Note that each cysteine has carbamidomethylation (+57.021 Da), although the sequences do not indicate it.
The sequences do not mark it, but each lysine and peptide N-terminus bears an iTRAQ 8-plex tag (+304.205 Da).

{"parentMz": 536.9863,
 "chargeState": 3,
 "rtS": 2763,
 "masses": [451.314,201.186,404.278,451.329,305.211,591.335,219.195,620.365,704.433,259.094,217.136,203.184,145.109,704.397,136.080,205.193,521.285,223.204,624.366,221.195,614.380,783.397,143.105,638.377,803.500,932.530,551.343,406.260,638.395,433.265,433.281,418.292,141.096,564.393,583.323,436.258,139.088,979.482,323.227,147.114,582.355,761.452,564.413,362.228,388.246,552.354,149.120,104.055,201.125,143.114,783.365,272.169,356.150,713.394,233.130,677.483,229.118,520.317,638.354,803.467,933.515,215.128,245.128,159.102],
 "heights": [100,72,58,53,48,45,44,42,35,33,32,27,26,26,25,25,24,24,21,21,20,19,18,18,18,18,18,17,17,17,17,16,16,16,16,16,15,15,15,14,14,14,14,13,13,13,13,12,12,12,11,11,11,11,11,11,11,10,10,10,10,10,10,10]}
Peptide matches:
- VFSIPFYK - 0.99
Chemical formula: C66[13C]14H121N15[15N]2O17 | Calculated mass: 1607.9537 Da | Precursor error: -10.3 ppm | Matched intensity: 23% | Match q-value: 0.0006 | Species: Felis catus | Precursor neutral mass: 1607.937 Da
Ion assignments: [(451.314, "y1"), (404.278, "b1"), (305.211, "tag ion"), (620.365, "b3-H2O"), (614.380, "y2"), (638.377, "b3"), (551.343, "b2"), (761.452, "y3")]

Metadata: Sample species: Felis catus. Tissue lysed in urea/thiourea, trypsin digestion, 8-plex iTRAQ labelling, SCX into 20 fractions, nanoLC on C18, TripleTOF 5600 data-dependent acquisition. Experimental condition: time: 7 days post-infection. Cleavage enzyme: trypsin. Mass spectrometer used: TripleTOF 5600.